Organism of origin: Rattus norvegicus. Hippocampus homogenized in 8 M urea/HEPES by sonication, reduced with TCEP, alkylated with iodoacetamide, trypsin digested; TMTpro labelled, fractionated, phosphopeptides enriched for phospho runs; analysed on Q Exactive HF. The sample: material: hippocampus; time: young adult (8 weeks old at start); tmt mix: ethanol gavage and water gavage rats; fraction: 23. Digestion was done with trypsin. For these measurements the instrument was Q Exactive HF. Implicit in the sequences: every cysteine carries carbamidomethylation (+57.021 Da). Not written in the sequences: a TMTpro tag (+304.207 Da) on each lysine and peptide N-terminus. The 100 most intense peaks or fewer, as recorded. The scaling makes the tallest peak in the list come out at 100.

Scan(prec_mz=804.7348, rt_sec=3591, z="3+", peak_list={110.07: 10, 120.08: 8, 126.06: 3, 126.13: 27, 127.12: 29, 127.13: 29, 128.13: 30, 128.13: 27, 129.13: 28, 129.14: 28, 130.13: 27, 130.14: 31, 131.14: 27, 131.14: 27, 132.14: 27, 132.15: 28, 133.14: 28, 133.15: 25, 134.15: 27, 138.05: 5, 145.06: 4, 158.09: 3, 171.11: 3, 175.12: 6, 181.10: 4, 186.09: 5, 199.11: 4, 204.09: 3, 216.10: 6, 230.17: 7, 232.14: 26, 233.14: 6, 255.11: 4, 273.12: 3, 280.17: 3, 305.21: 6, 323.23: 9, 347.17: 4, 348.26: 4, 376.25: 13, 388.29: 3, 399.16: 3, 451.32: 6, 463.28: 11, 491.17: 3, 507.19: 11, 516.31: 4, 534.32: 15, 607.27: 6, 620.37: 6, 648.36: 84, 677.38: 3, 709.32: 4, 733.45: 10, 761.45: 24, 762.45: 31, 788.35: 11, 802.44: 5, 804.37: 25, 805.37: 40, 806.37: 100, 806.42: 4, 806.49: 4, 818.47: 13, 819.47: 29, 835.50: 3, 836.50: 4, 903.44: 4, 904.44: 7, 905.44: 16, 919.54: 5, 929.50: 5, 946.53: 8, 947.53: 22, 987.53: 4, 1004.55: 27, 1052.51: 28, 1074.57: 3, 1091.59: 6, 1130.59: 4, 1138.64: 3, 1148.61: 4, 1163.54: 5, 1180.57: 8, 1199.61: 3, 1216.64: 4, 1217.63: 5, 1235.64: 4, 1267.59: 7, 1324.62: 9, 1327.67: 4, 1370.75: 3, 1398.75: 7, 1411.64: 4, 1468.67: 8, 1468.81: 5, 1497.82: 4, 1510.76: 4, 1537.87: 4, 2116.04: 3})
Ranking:
* ASANLGQGSGSQFVPTVCN[+0.9840]GR: 99%
Molecular formula: C94[13C]7H163N29[15N]2O35S | Calculated mass: 2411.1824 Da | Precursor mass error: +0.1 ppm | Explained intensity: 56% | From protein: Metabotropic glutamate receptor 2 (Grm2, P31421) | Position in protein: 842-862 | Residues the ladder does not order: G8-F13, V14-V17
Matched peaks: 648.36 (b4), 130.14 (tag reporter), 128.13 (tag reporter), 127.13 (tag reporter), 127.12 (tag reporter), 129.14 (tag reporter), 129.13 (tag reporter), 132.15 (tag reporter), 133.14 (tag reporter), 132.14 (tag reporter), 131.14 (tag reporter), 134.15 (tag reporter), 131.14 (tag reporter), 128.13 (tag reporter), 130.13 (tag reporter), 126.13 (tag reporter), 232.14 (y2), 133.15 (tag reporter), 761.45 (b5), 534.32 (b3), 376.25 (b1), 818.47 (b6), 463.28 (b2), 507.19 (y4), 733.45 (a5), 120.08 (imm. F), 946.53 (b7), 305.21 (intact tag), 175.12 (y1), 233.14 (y2 iso1), 620.37 (a4), 929.50 (b7-NH3), 903.44 (y8), 347.17 (y3), 348.26 (a1), 516.31 (b3-H2O), 255.11 (SAN-H2O internal), 273.12 (SAN internal), 158.09 (y1-NH3)